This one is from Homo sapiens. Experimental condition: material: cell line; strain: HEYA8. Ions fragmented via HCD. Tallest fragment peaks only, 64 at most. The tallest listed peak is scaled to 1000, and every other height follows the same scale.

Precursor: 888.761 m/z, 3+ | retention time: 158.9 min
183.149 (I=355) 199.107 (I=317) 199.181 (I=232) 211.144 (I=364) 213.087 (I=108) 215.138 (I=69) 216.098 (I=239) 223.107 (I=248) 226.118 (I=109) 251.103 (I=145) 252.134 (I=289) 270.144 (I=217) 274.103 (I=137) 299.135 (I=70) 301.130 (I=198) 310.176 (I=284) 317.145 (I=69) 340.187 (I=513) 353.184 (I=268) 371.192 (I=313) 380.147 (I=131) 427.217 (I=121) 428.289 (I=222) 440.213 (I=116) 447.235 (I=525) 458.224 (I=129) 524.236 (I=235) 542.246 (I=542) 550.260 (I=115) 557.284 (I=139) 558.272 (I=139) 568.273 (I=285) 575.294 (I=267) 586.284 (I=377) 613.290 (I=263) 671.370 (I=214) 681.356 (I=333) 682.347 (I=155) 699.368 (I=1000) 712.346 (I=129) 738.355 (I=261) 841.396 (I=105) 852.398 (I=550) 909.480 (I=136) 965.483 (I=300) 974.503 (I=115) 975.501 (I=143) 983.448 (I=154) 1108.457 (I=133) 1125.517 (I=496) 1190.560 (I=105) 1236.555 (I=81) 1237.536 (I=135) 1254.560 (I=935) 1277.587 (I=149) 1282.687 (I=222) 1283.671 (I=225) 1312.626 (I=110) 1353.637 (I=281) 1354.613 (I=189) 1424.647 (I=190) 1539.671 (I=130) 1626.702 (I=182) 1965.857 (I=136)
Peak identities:
  310.176 y2
  447.235 y3
  575.294 y4
  738.355 y5
  852.398 y6
  965.483 y7
  1125.517 y8
  1254.560 y9
  1353.637 y10
  1424.647 y11
  1539.671 y12
  1626.702 y13
  983.448 y16++
  199.107 b2
  270.144 b3
  371.192 b4
  458.224 b5
  586.284 b6
  699.368 b7
  557.284 y4-H2O
  558.272 y4-NH3
  1236.555 y9-H2O
  1237.536 y9-NH3
  252.134 b3-H2O
  353.184 b4-H2O
  440.213 b5-H2O
  568.273 b6-H2O
  681.356 b7-H2O
  682.347 b7-NH3
  671.370 a7
  183.149 int. LP-CO
  211.144 int. LP
  216.098 int. SQ
  274.103 int. SDA
  299.135 int. TSQ-H2O
  301.130 int. HY
  317.145 int. TSQ
  340.187 int. PLE
  427.217 int. PLES
  542.246 int. PLESD
Best candidate: PTATSQLPLESDAVEC(cam)LNYQHYK (99%)
Elemental formula: C116H178N30O40S
Theoretical neutral mass: 2663.2537 Da
Intensity explained: 76%
Source protein: Heterogeneous nuclear ribonucleoprotein K (HNRNPK, P61978)
Position in protein: 117-139
Protein's organism: Homo sapiens